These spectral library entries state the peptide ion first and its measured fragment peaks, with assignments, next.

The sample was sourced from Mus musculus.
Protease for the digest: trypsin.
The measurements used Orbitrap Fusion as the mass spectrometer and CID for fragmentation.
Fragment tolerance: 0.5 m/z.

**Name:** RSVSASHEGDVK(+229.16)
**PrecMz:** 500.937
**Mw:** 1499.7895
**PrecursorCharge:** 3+
m/z	Relative	assignment
230.32	13
315.31	3
330.55	3
349.38	6
354.25	5
355.04	8
363.53	17	b7++
371.13	4
376.46	21	y1+
377.53	3	y1+ isotope
387.00	4
413.99	11
428.03	47	b8++
443.98	5
446.86	4
455.27	3
456.91	24
458.06	3
459.38	3
460.34	4
464.53	6
465.30	4
466.30	4
467.31	4
468.41	8
469.13	10
469.94	13
472.47	6
473.37	7
474.39	5
475.40	18	y2+
476.46	8	y2+ isotope
477.63	6
478.87	4
479.74	6
480.99	7
482.99	100
484.90	3
485.65	5
486.81	3
488.47	7
489.39	9
490.38	7
491.25	21
492.06	41	y7-H2O++
492.83	17
493.91	4
495.20	35	p-H2O+++
514.05	29	b10++
549.21	4
563.48	12	b11++
570.36	3
571.21	4
588.36	10	b6+
590.27	5
638.22	3
647.38	29	y4+
648.46	9	y4+ isotope
672.59	3
708.31	4
725.46	6	b7+
726.29	3	b7+ isotope
776.20	5
777.09	8
Match probability: 99%